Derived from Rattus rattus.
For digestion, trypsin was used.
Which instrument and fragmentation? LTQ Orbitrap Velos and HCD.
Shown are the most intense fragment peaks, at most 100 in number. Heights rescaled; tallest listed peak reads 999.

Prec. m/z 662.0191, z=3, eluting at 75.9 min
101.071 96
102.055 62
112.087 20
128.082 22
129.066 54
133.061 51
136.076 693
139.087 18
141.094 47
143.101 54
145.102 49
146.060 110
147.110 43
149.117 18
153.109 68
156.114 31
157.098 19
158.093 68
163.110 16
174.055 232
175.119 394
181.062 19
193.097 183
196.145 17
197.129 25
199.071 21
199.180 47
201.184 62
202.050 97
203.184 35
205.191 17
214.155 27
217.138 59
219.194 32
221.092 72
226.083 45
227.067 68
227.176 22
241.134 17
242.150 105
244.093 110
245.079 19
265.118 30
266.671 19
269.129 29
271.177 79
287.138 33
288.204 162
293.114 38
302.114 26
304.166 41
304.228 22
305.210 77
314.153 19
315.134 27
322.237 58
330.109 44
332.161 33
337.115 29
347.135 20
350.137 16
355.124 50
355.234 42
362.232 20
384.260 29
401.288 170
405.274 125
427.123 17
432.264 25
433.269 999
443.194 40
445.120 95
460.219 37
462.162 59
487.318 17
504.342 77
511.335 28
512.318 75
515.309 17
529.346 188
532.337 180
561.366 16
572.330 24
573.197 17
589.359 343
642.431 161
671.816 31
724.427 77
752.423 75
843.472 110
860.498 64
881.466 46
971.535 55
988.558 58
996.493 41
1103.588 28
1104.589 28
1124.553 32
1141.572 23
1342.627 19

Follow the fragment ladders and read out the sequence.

From precursor m/z 662.0191 and charge 3+, the neutral mass comes to 1983.035 Da.

y series | from C-terminus | start H2O + H+ (19.018):
y1 175.119: +156.101 = R
y2 288.204: +113.085 = L/I
y3 401.288: +113.084 = L/I
y4 529.346: +128.058 = Q
y5 642.431: +113.085 = L/I
y 860.498: +218.067 = a gap that fits A + M(+15.99), or M + S (order open)
y 988.558: +128.060 = Q
y 1103.588: +115.030 = D
Last y -> MH+ (whole peptide): 880.45 = an unread stretch

b ions: N-terminus first, starting mass one proton (1.007):
b1 433.269: +432.262 = Q with the terminal +304.21
b2 532.337: +99.068 = V
b3 589.359: +57.022 = G
b4 752.423: +163.064 = Y
b5 881.466: +129.043 = E
b6 996.493: +115.027 = D
b7 1124.553: +128.060 = Q
b 1342.627: +218.074 = a gap that fits A + M(+15.99), or M + S (order open)

Combined: [iTRAQ8plex]-QVGYEDQ[218.074]LQLLR. These steps give only the mass of each gap. I and L are not distinguished.

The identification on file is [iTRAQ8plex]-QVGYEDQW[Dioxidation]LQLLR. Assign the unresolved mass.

218.074 Da is W[Dioxidation], whose residues add up to 218.069.
Peptide mass: 1983.037 Da (calculated).

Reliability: 0.90
Fragment ions:
- Q immonium, 101.071
- E immonium, 102.055
- R-17 immonium, 112.087
- Y immonium, 136.076
- int. VG, 157.098
- y1-17, 158.093
- y1, 175.119
- int. GY-28, 193.097
- int. LL-28, 199.180
- int. LQ-28, 214.155
- int. GY, 221.092
- int. ED-18, 227.067
- int. LL, 227.176
- int. LQ, 242.150
- int. DQ, 244.093
- int. ED, 245.079
- int. YE-28, 265.118
- y2-17, 271.177
- y2, 288.204
- int. YE, 293.114
- int. W[Dioxidation]L-28, 304.166
- cleaved tag, 305.210
- int. W[Dioxidation]L, 332.161
- int. QW[Dioxidation], 347.135
- int. GYE, 350.137
- int. LQL, 355.234
- y3-17, 384.260
- y3, 401.288
- a1, 405.274
- b1, 433.269
- int. QW[Dioxidation]L, 460.219
- int. DQW[Dioxidation], 462.162
- a2, 504.342
- y4-18, 511.335
- y4-17, 512.318
- b2-17, 515.309
- y4, 529.346
- b2, 532.337
- a3, 561.366
- b3-17, 572.330
- b3, 589.359
- y5, 642.431
- a4, 724.427
- b4, 752.423
- y6-17, 843.472
- y6, 860.498
- b5, 881.466
- y7-17, 971.535
- y7, 988.558
- b6, 996.493
- y8, 1103.588
- y8 13C, 1104.589
- b7, 1124.553
- b8, 1342.627